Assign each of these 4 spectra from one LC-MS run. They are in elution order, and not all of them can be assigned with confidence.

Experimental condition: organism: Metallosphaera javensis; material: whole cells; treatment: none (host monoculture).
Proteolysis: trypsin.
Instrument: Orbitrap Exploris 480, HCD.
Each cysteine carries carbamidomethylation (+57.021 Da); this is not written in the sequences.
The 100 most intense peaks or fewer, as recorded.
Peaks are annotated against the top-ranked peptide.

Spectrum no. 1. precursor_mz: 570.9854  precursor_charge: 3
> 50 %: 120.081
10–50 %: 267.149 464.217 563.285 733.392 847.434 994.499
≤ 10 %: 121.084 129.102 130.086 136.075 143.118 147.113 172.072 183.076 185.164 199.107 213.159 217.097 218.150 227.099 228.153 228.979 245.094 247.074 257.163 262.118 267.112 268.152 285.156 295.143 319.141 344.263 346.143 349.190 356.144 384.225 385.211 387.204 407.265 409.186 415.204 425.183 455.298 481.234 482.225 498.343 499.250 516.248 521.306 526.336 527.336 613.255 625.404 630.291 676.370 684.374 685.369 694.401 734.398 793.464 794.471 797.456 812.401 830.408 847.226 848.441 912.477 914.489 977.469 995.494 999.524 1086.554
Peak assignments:
* 147.113 = y1+ +K
* 407.265 = y3+ +FL
* 521.306 = y4+ +N
* 684.374 = y5+ +Y
* 797.456 = y6+ +I
* 912.477 = y7+ +D
* 999.524 = y8+ +S
* 1086.554 = y9+ +S
* 455.298 = b4+
* 228.153 = b4++
* 526.336 = b5+ +A
* 625.404 = b6+ +V
* 914.489 = b9+ +SSD
* 129.102 = y1-H2O+
* 130.086 = y1-NH3+
* 498.343 = a5+
* 384.225 = internal-AIQA
* 425.183 = internal-YNF
* 120.081 = immonium F
* 136.075 = immonium Y
* 121.084 = immonium F M+1
* 527.336 = b5+ M+1
Sequence: K[Methyl]AIQAVSSDIYNFLK
Probability correct: 0.75
Not ruled out: another sequence or form (confidence 0.25)

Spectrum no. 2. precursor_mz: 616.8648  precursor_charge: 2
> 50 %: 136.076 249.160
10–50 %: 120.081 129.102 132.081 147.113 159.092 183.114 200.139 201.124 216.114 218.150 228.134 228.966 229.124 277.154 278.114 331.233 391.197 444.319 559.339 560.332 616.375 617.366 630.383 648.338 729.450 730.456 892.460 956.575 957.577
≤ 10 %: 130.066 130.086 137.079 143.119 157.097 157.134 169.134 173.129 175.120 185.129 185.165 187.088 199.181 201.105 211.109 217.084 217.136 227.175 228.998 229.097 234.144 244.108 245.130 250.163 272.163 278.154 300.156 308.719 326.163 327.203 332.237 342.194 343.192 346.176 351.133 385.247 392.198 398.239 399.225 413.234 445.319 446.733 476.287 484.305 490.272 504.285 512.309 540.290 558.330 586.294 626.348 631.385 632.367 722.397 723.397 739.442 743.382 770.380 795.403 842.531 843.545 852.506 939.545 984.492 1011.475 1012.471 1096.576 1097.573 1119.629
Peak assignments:
* 147.113 = y1+ +K
* 218.150 = y2+ +A
* 331.233 = y3+ +I
* 444.319 = y4+ +L
* 559.339 = y5+ +N[Deamidated]
* 630.383 = y6+ +A
* 729.450 = y7+ +V
* 842.531 = y8+ +I
* 956.575 = y9+ +N
* 1119.629 = y10+ +Y
* 560.332 = y10++
* 277.154 = b2+ +LY
* 391.197 = b3+ +N
* 504.285 = b4+ +I
* 129.102 = y1-H2O+
* 130.086 = y1-NH3+
* 200.139 = y2-H2O+
* 201.124 = y2-NH3+
* 939.545 = y9-NH3+
* 249.160 = a2+
* 476.287 = a4+
* 157.134 = internal-IA-CO
* 185.129 = internal-IA
* 199.181 = internal-LI-CO
* 227.175 = internal-LI
* 228.134 = internal-NI
* 278.114 = internal-YN
* 300.156 = internal-AN[Deamidated]L
* 327.203 = internal-NIV
* 398.239 = internal-NIVA
* 399.225 = internal-IVAN[Deamidated]
* 136.076 = immonium Y
* 137.079 = immonium Y M+1
* 250.163 = a2+ M+1
* 332.237 = y3+ M+1
* 392.198 = b3+ M+1
* 445.319 = y4+ M+1
* 631.385 = y6+ M+1
* 730.456 = y7+ M+1
* 957.577 = y9+ M+1
Sequence: LYNIVAN[Deamidated]LIAK
Probability correct: 0.99
Modified residues: deamidation on N7 | Precursor error: -2.1 ppm | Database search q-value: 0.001 | Residues the ladder does not order: none

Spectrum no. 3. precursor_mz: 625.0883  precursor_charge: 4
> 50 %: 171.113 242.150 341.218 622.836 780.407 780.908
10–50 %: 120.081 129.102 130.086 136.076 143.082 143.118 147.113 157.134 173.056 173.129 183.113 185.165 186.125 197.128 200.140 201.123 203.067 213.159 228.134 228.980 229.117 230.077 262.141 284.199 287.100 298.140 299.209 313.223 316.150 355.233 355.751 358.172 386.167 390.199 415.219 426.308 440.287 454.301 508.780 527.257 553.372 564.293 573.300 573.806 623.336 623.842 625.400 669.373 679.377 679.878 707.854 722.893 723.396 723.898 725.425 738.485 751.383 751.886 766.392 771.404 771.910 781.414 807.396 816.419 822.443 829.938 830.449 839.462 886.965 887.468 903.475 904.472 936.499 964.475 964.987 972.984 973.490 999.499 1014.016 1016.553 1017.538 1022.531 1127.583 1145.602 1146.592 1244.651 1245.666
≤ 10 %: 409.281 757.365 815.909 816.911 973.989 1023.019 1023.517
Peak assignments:
* 147.113 = y1+ +K
* 262.141 = y2+ +D
* 390.199 = y4+ +GA
* 527.257 = y5+ +H
* 669.373 = y6+ +K[Methyl]
* 903.475 = y8+ +SF
* 1016.553 = y9+ +L
* 508.780 = y9++
* 1145.602 = y10+ +E
* 573.300 = y10++
* 780.407 = y14++
* 829.938 = y15++ +V
* 886.965 = y16++ +N
* 171.113 = b2+ +LG
* 242.150 = b3+ +A
* 341.218 = b4+ +V
* 440.287 = b5+ +V
* 725.425 = b8+ +VGE
* 839.462 = b9+ +N
* 129.102 = y1-H2O+
* 130.086 = y1-NH3+
* 316.150 = y3-NH3+
* 1127.583 = y10-H2O+
* 564.293 = y10-H2O++
* 771.404 = y14-H2O++
* 822.443 = b9-NH3+
* 143.118 = a2+
* 313.223 = a4+
* 173.129 = internal-SL-CO
* 183.113 = internal-SL-H2O
* 201.123 = internal-SL
* 228.134 = internal-GAV
* 355.233 = internal-VVVG
* 415.219 = internal-E[Methyl]SLA
* 120.081 = immonium F
* 573.806 = y10++ M+1
* 771.910 = y14-H2O++ M+1
* 780.908 = y14++ M+1
* 781.414 = y14++ M+2
* 887.468 = y16++ M+1
* 904.472 = y8+ M+1
Sequence: LGAVVVGENVE[Methyl]SLAELSFK[Methyl]HGADK
Probability correct: 0.85
Not ruled out: another sequence or form (confidence 0.15)
Modified residues: methylation on E11 and methylation on K19 | Precursor error: +0.7 ppm | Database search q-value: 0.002 | Residues the ladder does not order: L1-G2, V6-E8, E11-A14, S17-F18, G21-A22

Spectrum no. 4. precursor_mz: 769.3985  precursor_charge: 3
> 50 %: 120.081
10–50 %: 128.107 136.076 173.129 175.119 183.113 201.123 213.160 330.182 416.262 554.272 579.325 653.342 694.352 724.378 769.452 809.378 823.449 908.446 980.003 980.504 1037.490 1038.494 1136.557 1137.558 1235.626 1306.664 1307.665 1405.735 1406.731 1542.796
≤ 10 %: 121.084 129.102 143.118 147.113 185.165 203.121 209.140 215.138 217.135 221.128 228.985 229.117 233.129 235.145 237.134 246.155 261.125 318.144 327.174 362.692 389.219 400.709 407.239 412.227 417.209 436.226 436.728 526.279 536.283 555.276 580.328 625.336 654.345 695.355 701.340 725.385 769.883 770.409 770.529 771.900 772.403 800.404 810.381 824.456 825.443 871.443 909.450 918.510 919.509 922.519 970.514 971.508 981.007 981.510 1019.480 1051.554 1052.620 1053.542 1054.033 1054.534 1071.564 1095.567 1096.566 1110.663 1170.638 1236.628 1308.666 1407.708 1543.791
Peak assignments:
* 175.119 = y1+ +R
* 246.155 = y2+ +A
* 416.262 = y4+ +GI
* 579.325 = y5+ +Y
* 694.352 = y6+ +D
* 809.378 = y7+ +D
* 908.446 = y8+ +V
* 1037.490 = y9+ +E
* 1136.557 = y10+ +V
* 1235.626 = y11+ +V
* 1306.664 = y12+ +A
* 1405.735 = y13+ +V
* 1542.796 = y14+ +H
* 771.900 = y14++
* 980.003 = y18++
* 1053.542 = y19++ +F
* 201.123 = b2+ +VT
* 1071.564 = b10+
* 536.283 = b10++
* 1170.638 = b11+ +V
* 1019.480 = y9-H2O+
* 183.113 = b2-H2O+
* 330.182 = b3-H2O+
* 173.129 = a2+
* 209.140 = internal-VH-CO
* 229.117 = internal-VE
* 233.129 = internal-PY-CO
* 237.134 = internal-VH
* 261.125 = internal-PY
* 318.144 = internal-PYG
* 407.239 = internal-VHVA
* 554.272 = internal-PYGVH
* 653.342 = internal-PYGVHV
* 120.081 = immonium F
* 136.076 = immonium Y
* 121.084 = immonium F M+1
* 555.276 = internal-PYGVH M+1
* 580.328 = y5+ M+1
* 654.345 = internal-PYGVHV M+1
* 695.355 = y6+ M+1
* 772.403 = y14++ M+1
* 810.381 = y7+ M+1
* 909.450 = y8+ M+1
* 980.504 = y18++ M+1
* 981.007 = y18++ M+2
* 981.510 = y18++ M+3
* 1038.494 = y9+ M+1
* 1137.558 = y10+ M+1
* 1236.628 = y11+ M+1
* 1307.665 = y12+ M+1
* 1308.666 = y12+ M+2
* 1406.731 = y13+ M+1
* 1543.791 = y14+ M+1
Sequence: VTFPYGVHVAVVEVDDYGIAR
Probability correct: 0.99
Modified residues: none | Precursor error: -0.3 ppm | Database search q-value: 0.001 | Cleavage: one end was not made by the enzyme | Residues the ladder does not order: V1-T2, P4-V7, G18-I19